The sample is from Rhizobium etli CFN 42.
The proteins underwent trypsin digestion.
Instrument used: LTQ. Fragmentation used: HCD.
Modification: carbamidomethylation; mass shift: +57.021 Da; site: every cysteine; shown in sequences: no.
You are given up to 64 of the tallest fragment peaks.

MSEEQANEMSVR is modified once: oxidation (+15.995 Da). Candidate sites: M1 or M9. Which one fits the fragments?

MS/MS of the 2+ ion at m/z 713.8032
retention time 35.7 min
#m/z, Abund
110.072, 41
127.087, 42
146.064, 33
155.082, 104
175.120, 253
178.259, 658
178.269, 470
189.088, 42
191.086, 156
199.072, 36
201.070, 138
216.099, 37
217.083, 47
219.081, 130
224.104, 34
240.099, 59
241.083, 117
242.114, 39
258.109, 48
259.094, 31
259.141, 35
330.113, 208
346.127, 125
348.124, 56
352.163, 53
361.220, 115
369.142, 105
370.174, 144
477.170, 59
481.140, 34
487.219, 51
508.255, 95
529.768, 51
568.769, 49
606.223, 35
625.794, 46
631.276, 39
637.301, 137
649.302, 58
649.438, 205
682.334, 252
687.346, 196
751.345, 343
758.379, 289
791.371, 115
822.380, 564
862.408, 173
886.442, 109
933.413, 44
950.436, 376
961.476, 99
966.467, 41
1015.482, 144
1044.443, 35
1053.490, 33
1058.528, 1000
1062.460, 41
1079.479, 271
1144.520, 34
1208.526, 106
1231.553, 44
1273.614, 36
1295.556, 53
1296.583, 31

M9 accounts for y6 at 751.345, y7 at 822.380 and y8 at 950.436, which M1 cannot do. The site of modification is M9; the peptide is MSEEQANEM(+15.99)SVR.

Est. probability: 99%
Fragment assignments:
- 175.120: y1
- 191.086: a2
- 201.070: b2-H2O
- 219.081: b2
- 330.113: b3-H2O
- 346.127: int. SEE
- 348.124: b3
- 361.220: y3
- 477.170: b4
- 508.255: y4
- 637.301: y5
- 687.346: y6-CH4SO
- 751.345: y6
- 758.379: y7-CH4SO
- 822.380: y7
- 886.442: y8-CH4SO
- 933.413: y8-NH3
- 950.436: y8
- 1015.482: y9-CH4SO
- 1062.460: y9-NH3
- 1079.479: y9
- 1144.520: y10-CH4SO
- 1208.526: y10
- 1231.553: y11-CH4SO
- 1295.556: y11